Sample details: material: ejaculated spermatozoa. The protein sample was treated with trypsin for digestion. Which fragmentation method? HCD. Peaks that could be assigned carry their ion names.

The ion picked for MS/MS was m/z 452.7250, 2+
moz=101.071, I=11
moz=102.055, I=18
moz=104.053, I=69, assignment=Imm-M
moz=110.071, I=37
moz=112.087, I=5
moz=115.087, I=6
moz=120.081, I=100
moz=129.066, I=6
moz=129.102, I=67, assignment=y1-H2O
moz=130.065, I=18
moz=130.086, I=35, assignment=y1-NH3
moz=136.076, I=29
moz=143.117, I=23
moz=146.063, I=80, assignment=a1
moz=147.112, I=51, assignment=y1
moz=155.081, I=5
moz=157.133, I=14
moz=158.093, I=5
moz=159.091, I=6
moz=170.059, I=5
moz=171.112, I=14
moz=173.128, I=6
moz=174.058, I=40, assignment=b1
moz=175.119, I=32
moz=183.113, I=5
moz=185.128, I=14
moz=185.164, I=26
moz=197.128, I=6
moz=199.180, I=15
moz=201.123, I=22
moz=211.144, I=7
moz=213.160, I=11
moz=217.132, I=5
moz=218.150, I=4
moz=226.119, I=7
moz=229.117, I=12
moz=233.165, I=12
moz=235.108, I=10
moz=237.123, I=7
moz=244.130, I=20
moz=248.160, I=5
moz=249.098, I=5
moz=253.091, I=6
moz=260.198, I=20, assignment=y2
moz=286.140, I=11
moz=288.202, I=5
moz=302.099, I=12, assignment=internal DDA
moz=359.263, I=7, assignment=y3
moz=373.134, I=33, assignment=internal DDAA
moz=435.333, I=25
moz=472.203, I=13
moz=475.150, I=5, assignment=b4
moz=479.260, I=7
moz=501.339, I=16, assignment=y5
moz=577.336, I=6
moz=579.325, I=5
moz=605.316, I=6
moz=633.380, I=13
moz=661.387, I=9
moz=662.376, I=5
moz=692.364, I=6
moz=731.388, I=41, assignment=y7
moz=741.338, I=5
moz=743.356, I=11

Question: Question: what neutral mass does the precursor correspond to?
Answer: Applying (m/z − 1.00728) × 2 yields 903.435 Da.

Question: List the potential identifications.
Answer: [+42.0106]-MDDAAVLK
Match probability: 0.99

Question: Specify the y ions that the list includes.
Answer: y1, y2, y3, y5 and y7.